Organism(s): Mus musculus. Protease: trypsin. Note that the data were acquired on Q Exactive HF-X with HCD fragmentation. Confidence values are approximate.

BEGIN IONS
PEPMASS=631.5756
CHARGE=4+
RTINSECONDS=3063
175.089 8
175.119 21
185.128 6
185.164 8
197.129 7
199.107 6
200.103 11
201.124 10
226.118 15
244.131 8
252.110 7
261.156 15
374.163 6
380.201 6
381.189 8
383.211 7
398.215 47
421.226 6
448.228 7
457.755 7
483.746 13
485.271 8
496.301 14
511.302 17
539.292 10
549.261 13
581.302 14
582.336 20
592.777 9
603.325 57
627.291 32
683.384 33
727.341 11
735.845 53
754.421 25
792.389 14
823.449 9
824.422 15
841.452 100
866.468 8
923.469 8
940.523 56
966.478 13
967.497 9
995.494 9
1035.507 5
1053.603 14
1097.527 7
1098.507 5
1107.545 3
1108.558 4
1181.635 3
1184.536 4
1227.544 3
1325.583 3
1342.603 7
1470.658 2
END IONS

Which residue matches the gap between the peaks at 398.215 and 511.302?
The gap equals 113.087 and corresponds to leucine or isoleucine (L/I), which has a residue mass of 113.084.

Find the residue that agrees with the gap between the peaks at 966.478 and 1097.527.
Peak-to-peak difference 131.049; matches methionine (M), residue mass 131.040.

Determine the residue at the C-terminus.
Residue: lysine (K).

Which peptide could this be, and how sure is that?
DKALQHMAAMSSAQIVSATAIHNK [0.99]

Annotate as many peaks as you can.
185.128 int AL | 200.103 int AQ | 226.118 b2-H2O | 244.131 b2 | 252.110 int HN | 261.156 y2 | 381.189 y3-NH3 | 398.215 y3 | 421.226 y8++ | 448.228 b8++ | 483.746 b9++ | 511.302 y4 | 539.292 b5-NH3 | 549.261 b10++ | 582.336 y5 | 592.777 b11++ | 627.291 b12-H2O++ | 683.384 y6 | 727.341 b14-NH3++ | 735.845 b14++ | 754.421 y7 | 792.389 b15++ | 823.449 y8-H2O | 824.422 b7 | 841.452 y8 | 940.523 y9 | 966.478 b9 | 1053.603 y10 | 1097.527 b10 | 1184.536 b11 | 1325.583 b13-NH3 | 1342.603 b13 | 1470.658 b14

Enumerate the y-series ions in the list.
y2, y3, y4, y5, y6, y7, y8, y9 and y10.